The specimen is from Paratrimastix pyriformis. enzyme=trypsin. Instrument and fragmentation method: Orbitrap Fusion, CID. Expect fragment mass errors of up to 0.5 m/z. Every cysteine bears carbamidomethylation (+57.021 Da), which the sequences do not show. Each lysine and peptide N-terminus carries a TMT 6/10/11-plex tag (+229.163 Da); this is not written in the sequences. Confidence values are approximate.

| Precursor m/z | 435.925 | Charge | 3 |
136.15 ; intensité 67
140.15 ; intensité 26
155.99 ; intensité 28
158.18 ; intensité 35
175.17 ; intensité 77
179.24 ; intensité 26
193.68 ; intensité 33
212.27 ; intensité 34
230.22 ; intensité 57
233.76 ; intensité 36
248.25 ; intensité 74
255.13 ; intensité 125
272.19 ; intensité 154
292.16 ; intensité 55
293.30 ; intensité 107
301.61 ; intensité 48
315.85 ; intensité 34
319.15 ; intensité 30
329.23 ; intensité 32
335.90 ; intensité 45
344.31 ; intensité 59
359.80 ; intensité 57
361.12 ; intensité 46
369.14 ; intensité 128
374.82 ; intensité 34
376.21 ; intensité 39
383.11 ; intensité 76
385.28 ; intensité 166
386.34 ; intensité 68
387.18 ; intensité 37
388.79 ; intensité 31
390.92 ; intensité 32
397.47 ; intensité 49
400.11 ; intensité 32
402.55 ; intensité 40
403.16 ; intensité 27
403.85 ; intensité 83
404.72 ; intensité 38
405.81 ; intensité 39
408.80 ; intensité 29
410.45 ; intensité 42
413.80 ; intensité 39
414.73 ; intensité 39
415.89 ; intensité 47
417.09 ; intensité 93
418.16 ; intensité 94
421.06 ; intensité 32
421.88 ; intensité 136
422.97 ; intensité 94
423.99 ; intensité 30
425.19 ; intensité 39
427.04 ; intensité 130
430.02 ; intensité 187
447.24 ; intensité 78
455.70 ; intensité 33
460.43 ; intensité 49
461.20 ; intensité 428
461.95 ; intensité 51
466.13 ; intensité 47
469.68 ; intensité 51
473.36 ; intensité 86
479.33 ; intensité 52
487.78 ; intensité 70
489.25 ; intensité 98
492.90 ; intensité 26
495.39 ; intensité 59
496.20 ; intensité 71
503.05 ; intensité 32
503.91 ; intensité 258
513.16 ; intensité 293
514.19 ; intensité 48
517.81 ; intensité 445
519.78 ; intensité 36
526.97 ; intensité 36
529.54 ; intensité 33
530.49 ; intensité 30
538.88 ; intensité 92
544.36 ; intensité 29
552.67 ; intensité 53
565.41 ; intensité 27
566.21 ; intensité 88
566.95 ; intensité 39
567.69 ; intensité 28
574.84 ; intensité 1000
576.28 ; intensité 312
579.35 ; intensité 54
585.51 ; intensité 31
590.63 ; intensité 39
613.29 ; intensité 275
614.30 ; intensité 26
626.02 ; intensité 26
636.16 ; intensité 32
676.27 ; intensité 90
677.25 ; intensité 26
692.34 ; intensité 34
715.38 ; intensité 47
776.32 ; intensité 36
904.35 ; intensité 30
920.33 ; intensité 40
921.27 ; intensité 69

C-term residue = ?
Arginine (R)

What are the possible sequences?
RPFYQIPR (very high)

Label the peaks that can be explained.
175.17 is y1, 255.13 is y2-NH3, 272.19 is y2, 385.28 is y3, 430.02 is precursor-H2O+++, 461.20 is b5++ or y7++, 513.16 is y4, 514.19 is y4 M+1, 517.81 is b6++, 566.21 is b7++, 613.29 is b3-NH3, 614.30 is b3-NH3 M+1, 676.27 is y5, 677.25 is y5 M+1

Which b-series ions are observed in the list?
b6 and b7.